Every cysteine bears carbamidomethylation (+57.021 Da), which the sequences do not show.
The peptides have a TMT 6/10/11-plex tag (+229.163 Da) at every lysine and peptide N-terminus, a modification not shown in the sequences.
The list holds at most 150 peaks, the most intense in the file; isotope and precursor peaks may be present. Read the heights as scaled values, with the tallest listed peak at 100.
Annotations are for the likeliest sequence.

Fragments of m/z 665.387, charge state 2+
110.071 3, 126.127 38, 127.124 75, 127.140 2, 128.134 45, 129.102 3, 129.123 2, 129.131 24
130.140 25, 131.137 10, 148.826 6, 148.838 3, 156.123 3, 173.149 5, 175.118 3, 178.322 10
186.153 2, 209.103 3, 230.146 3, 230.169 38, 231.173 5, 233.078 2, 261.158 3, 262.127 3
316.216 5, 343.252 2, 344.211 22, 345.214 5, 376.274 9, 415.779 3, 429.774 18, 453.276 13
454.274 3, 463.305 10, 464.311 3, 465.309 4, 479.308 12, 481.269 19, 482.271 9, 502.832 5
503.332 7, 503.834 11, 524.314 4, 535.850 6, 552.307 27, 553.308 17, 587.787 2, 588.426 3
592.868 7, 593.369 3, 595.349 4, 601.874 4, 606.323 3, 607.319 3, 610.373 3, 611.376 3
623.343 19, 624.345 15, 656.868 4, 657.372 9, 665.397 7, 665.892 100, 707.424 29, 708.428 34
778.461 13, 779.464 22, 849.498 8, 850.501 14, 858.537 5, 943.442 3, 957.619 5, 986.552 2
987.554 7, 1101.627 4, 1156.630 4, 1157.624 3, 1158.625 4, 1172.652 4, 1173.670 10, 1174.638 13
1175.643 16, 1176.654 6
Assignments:
m/z 376.274: y1 +K
m/z 463.305: y2 +S
m/z 610.373: y3 +F
m/z 707.424: y4 +P
m/z 778.461: y5 +A
m/z 849.498: y6 +A
m/z 986.552: y7 +H
m/z 344.211: b1 +N
m/z 481.269: b2 +H
m/z 552.307: b3 +A
m/z 623.343: b4 +A
m/z 316.216: a1
m/z 453.276: a2
m/z 524.314: a3
m/z 595.349: a4
m/z 656.868: precursor-NH3++
m/z 110.071: imm. H
m/z 230.169: whole tag
m/z 126.127: tag reporter
m/z 127.124: tag reporter
m/z 128.134: tag reporter
m/z 129.131: tag reporter
m/z 130.140: tag reporter
m/z 131.137: tag reporter
m/z 231.173: whole tag iso1
m/z 345.214: b1 iso1
m/z 464.311: y2 iso1
m/z 482.271: b2 iso1
m/z 553.308: b3 iso1
m/z 624.345: b4 iso1
Best candidate: NHAAPFSK
Estimated probability: 99%
Competing matches: none in contention
Share of listed intensity explained: 54%
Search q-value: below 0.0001
Measured neutral mass: 1328.759 Da
Stretches of unproven order: none

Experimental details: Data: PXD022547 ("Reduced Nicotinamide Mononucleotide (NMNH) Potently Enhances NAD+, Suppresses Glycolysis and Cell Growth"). Species: Homo sapiens. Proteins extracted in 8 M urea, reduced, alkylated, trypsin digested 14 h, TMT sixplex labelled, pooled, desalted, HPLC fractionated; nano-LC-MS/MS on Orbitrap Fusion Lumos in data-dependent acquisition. Conditions of this sample: material: cultured cells. The peptides result from digestion with trypsin. Mass spectrometer Orbitrap Fusion Lumos, fragmentation HCD.